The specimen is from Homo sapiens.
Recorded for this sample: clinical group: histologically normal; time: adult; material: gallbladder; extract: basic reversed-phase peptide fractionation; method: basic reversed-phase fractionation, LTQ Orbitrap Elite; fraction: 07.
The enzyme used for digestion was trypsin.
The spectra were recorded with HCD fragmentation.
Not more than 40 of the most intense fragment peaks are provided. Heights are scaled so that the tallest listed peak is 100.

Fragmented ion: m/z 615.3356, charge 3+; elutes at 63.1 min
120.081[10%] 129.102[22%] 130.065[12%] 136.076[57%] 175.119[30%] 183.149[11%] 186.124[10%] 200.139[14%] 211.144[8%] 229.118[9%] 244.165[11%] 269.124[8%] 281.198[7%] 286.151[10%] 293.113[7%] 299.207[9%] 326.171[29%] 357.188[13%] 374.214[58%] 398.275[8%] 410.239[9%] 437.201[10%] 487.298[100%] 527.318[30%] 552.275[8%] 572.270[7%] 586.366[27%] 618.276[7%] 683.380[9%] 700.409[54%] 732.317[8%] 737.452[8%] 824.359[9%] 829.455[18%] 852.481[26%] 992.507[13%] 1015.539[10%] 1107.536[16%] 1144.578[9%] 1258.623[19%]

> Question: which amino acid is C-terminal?
Arginine, written R.

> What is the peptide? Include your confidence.
* AKVVEPLDYENVIAQR | 0.99

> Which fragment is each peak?
* 175.12 = y1
* 374.21 = y3
* 487.30 = y4
* 586.37 = y5
* 700.41 = y6
* 829.46 = y7
* 992.51 = y8
* 1107.54 = y9
* 200.14 = b2
* 299.21 = b3
* 398.28 = b4
* 527.32 = b5
* 737.45 = b7
* 852.48 = b8
* 1015.54 = b9
* 1144.58 = b10
* 1258.62 = b11
* 286.15 = y2-NH3
* 357.19 = y3-NH3
* 683.38 = y6-NH3
* 281.20 = b3-H2O
* 183.15 = int(PL-CO)
* 211.14 = int(PL)
* 229.12 = int(VE)
* 293.11 = int(YE)
* 326.17 = int(VEP)
* 618.28 = int(PLDYE)
* 732.32 = int(PLDYEN)
* 136.08 = imm. Y